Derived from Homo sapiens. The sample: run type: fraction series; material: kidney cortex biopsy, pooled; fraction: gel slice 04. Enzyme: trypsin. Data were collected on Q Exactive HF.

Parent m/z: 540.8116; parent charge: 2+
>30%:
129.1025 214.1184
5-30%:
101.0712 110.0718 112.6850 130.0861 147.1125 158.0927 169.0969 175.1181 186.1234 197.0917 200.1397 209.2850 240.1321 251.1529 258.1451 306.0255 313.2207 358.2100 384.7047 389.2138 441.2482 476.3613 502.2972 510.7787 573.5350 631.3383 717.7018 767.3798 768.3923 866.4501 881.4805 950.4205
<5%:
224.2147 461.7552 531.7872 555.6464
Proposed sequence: AKLHELNQK
P(correct): 99%
Theoretical neutral mass: 1079.6087 Da
Bond coverage: 6 of 8
Source protein: Spectrin alpha chain, non-erythrocytic 1 (SPTAN1, Q13813)
Position in protein: 863-871
Neutral mass: 1079.609 Da
Residues the ladder does not order: A1-K2, N7-Q8
Fragment annotation:
147.1125 y1
389.2138 y3
502.2972 y4
631.3383 y5
768.3923 y6
384.7047 y6^2
881.4805 y7
441.2482 y7^2
200.1397 b2
313.2207 b3
129.1025 y1-H2O
130.0861 y1-NH3
258.1451 y2-NH3
101.0712 immonium Q
110.0718 immonium H